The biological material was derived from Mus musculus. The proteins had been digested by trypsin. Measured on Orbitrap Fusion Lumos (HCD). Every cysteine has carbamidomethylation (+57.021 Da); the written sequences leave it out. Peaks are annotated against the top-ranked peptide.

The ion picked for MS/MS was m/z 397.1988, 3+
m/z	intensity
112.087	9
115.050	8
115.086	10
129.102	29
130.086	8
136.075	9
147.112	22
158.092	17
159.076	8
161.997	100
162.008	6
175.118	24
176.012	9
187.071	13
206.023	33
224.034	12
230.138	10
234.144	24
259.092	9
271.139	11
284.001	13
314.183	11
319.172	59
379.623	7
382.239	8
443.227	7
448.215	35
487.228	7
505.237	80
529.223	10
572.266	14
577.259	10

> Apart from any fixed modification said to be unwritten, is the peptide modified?
Yes. Mods: a diglycine remnant of ubiquitin on K2.

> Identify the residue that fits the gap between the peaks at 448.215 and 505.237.
The separation is 57.022, consistent with glycine (G) at residue mass 57.021.

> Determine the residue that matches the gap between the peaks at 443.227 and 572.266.
The peaks are 129.039 apart, matching glutamate (E) with residue mass 129.043.

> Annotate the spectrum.
  175.118 y1
  319.172 y3
  448.215 y4
  505.237 y5
  314.183 b2
  443.227 b3
  572.266 b4
  158.092 y1-NH3
  487.228 y5-H2O
  159.076 int GE-CO
  187.071 int GE
  259.092 int EE
  112.087 Imm-R-NH3

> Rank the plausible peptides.
#1 AK[+114.0429]EELGEGSR - very high

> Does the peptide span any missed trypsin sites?
No missed cleavages.

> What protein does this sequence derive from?
Trimeric intracellular cation channel type A (Tmem38a, Q3TMP8), residues 281 to 290.

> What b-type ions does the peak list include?
b2, b3 and b4.